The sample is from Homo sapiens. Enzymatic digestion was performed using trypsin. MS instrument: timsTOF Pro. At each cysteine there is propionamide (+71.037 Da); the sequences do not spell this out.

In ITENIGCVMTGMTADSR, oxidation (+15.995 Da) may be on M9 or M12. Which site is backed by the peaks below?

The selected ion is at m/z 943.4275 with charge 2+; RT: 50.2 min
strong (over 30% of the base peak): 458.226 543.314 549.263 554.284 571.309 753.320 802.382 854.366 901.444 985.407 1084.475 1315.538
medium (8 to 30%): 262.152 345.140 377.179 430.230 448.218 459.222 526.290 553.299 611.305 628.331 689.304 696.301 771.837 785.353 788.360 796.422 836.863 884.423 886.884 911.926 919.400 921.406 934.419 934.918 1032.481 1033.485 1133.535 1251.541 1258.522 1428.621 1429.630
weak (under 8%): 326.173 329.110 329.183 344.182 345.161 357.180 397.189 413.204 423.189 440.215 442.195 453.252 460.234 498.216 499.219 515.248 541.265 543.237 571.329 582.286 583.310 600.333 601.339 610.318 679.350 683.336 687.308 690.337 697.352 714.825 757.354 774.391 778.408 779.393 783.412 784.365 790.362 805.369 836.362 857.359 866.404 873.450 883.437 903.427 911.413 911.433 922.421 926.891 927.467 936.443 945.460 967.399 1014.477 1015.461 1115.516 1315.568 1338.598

The modification is located at M12, i.e. ITENIGCVMTGM(ox)TADSR. The evidence from y6 at 696.301, y7 at 753.320 and y8 at 854.366 fits M12 and not M9.

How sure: 0.99
Fragment assignments:
262.152  y2
326.173  b3-H2O
344.182  b3
345.140  int TEN
345.161  int IGC
357.180  int ENI
377.179  y3
430.230  a4
440.215  b4-H2O
448.218  y4
458.226  b4
543.314  a5
549.263  y5
553.299  b5-H2O
554.284  b5-NH3
571.309  b5
600.333  a6
610.318  b6-H2O
611.305  b6-NH3
628.331  b6
696.301  y6
714.825  y13++
753.320  y7
771.837  y14++
784.365  b7-H2O
785.353  b7-NH3
802.382  b7
836.362  y15++
854.366  y8
873.450  a8
883.437  b8-H2O
884.423  b8-NH3
886.884  y16++
901.444  b8
911.433  parent-CH4SO++
921.406  y9-CH4SO
934.419  parent-H2O++
934.918  parent-NH3++
967.399  y9-H2O
985.407  y9
1014.477  b9-H2O
1015.461  b9-NH3
1032.481  b9
1084.475  y10
1115.516  b10-H2O
1133.535  b10
1251.541  y12-CH4SO
1258.522  y11
1315.538  y12
1428.621  y13
1429.630  y13 M+1